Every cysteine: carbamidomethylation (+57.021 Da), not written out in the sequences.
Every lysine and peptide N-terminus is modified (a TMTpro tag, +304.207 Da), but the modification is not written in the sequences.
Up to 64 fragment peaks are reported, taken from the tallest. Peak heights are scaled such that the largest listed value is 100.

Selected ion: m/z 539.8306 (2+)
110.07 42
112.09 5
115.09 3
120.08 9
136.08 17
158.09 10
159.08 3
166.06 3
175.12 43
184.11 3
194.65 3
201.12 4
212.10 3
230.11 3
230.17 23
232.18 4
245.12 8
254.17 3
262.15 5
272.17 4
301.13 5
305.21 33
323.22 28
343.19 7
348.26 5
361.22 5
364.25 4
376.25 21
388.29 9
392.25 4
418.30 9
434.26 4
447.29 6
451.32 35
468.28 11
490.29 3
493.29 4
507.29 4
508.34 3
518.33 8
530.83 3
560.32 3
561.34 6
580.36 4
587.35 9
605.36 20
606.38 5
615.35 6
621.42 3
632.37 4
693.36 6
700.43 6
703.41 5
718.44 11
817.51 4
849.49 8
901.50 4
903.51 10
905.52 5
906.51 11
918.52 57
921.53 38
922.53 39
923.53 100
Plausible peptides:
#1 AAASLVSR	firm
Modified residues: only the fixed ones
Molecular formula: C40[13C]7H84N12[15N]2O14
Calculated monoisotopic mass: 1077.6467 Da
Error: -0.0 ppm
Cleavages seen: 7 of 7
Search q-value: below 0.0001
Species: Mus musculus
Neutral mass: 1077.647 Da
Order not shown by the fragments: none
Peak identities:
ion	m/z
immonium R-NH3	112.09
y1-NH3	158.09
y1	175.12
int AAS-H2O	212.10
int AAS	230.11
y2-NH3	245.12
y2	262.15
whole tag	305.21
a1	348.26
y3	361.22
b1	376.25
b2	447.29
b3	518.33
precursor-H2O²⁺	530.83
b4-H2O	587.35
b4	605.36
y6-NH3	615.35
y6	632.37
b5-H2O	700.43
y7	703.41
b5	718.44
b6	817.51

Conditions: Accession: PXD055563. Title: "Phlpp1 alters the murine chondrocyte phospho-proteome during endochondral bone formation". Sample source (organism): Mus musculus. Recorded for this sample: material: chondrocytes; extract: total protein (unenriched); fraction: 06. Proteolytic enzyme: trypsin. The peptides were measured on Orbitrap Fusion Lumos.